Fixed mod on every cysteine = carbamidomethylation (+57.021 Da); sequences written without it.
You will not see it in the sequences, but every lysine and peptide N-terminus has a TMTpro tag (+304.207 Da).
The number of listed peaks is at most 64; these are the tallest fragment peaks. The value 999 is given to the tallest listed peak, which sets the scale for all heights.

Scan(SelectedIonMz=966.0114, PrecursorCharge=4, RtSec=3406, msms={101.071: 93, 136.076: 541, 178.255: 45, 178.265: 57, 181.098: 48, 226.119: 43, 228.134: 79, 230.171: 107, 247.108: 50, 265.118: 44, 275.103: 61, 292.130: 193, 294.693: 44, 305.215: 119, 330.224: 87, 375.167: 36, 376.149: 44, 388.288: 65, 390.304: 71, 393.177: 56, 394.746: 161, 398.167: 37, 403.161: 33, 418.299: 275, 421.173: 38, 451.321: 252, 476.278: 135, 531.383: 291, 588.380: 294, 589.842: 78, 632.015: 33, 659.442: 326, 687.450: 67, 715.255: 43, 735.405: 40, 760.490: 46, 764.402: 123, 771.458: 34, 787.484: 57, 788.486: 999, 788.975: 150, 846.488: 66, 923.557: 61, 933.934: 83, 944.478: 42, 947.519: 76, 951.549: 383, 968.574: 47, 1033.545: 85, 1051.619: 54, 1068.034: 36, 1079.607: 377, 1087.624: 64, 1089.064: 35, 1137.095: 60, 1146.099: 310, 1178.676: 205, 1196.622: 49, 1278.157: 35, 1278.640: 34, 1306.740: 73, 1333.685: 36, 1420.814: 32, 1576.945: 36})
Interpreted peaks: 101.071 -> Q immonium, 136.076 -> Y immonium, 226.119 -> int. PQ, 228.134 -> int. QV, 247.108 -> int. YT-H2O, 265.118 -> int. YT, 292.130 -> int. YQ, 294.693 -> y2^2, 305.215 -> intact tag, 375.167 -> int. QYT-H2O, 390.304 -> a1, 393.177 -> int. QYT, 398.167 -> int. PQGD, 403.161 -> int. QEY-H2O, 418.299 -> b1, 421.173 -> int. QEY, 451.321 -> y1, 531.383 -> b2, 588.380 -> y2, 632.015 -> y12^3, 659.442 -> b3, 687.450 -> y3, 760.490 -> a4, 764.402 -> y16^3, 771.458 -> b4-NH3, 788.486 -> b4, 788.975 -> y9^2, 846.488 -> y10^2, 923.557 -> a5, 947.519 -> y12^2, 951.549 -> b5, 1033.545 -> y14^2, 1051.619 -> a6, 1079.607 -> b6, 1087.624 -> y7, 1089.064 -> y15-NH3^2, 1137.095 -> y16-H2O^2, 1146.099 -> y16^2, 1178.676 -> b7, 1196.622 -> y17^2, 1278.157 -> y18^2, 1306.740 -> b8, 1576.945 -> y9
Assignment: ILQEYQVQYTPQGDSDDGKGNQTVHK - moderate, 65%; alternatively ILQEYQVQYTPQGDSDDGKGNTQVHK - very weak, 30%

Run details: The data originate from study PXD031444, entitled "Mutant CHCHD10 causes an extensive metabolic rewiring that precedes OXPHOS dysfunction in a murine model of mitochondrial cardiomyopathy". In terms of species, the sample is from Mus musculus. Sample conditions: material: heart. The enzyme used for digestion was trypsin. Fragmentation: HCD; instrument: Orbitrap Fusion Lumos.